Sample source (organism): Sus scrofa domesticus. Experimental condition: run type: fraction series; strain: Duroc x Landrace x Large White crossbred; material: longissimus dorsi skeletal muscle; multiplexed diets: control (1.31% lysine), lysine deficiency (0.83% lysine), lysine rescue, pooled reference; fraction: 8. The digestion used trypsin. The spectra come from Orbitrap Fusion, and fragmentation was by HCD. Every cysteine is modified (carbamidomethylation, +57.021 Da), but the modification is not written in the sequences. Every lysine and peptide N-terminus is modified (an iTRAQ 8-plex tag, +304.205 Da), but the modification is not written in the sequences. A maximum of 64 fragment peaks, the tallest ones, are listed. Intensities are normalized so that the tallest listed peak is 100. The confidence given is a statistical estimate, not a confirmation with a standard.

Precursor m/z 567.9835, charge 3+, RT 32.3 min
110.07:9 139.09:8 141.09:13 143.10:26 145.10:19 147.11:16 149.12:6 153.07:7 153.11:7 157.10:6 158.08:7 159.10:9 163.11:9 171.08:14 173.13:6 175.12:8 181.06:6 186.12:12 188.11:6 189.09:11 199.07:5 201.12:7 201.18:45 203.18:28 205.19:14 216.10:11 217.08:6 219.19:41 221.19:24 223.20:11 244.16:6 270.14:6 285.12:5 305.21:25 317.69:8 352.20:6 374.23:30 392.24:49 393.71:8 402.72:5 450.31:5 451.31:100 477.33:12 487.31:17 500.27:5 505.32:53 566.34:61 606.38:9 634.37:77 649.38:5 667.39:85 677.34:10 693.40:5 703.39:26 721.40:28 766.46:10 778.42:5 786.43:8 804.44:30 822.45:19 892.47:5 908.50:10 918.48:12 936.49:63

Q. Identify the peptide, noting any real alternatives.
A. SLESTNVTDK
Certainty: 99%

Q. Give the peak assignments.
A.
int ST-18 171.08
int ST 189.09
int ES-18 199.07
int TN 216.10
int ES 217.08
b1 392.24
y1 451.31
a2 477.33
b2-18 487.31
b2 505.32
y2 566.34
a3 606.38
b3 634.37
y3-18 649.38
y3 667.39
a4 693.40
b4-18 703.39
b4 721.40
y4 766.46
b5-18 804.44
b5 822.45
a6 908.50
b6-18 918.48
b6 936.49

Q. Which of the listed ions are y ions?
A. y1, y2, y3 and y4.